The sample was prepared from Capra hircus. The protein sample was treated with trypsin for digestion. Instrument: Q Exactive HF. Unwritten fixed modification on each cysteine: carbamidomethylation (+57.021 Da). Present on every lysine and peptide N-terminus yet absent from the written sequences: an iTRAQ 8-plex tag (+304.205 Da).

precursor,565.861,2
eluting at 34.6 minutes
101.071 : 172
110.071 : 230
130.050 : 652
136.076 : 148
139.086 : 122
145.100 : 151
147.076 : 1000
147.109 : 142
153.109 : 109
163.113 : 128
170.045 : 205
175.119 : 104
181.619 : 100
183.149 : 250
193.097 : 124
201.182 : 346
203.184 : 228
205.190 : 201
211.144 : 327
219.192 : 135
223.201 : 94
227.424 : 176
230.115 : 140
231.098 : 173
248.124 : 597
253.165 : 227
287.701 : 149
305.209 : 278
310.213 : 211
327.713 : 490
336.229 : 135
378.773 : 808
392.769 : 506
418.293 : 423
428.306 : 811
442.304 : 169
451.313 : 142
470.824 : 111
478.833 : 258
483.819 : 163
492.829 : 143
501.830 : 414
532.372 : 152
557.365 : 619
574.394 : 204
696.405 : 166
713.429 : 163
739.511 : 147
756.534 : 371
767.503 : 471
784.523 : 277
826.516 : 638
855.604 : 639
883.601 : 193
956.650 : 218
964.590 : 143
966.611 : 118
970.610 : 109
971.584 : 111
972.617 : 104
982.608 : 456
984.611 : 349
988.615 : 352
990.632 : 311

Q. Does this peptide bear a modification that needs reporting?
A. No, nothing to report.

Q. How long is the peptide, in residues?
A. Residue count: 7.

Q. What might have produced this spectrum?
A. {"IRPLVTQ": "fairly confident, 90%"}

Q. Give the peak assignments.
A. 147.076 [y1], 130.050 [y1-NH3], 855.604 [a5], 557.365 [b2-NH3], 248.124 [y2], 392.769 [b4^2+], 767.503 [b4-NH3], 418.293 [b1], 756.534 [a4], 784.523 [b4], 310.213 [internal-PLV], 574.394 [b2], 883.601 [b5], 231.098 [y2-NH3], 101.071 [immonium Q], 442.304 [b5^2+], 696.405 [y6-NH3], 713.429 [y6], 483.819 [b6-H2O^2+], 492.829 [b6^2+], 230.115 [y2-H2O]

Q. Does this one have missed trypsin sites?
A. No missed sites.

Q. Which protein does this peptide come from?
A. Fibrinogen alpha chain (A0A8C2RG60), residues 851 to 857 (other genes whose proteins hold it: 2).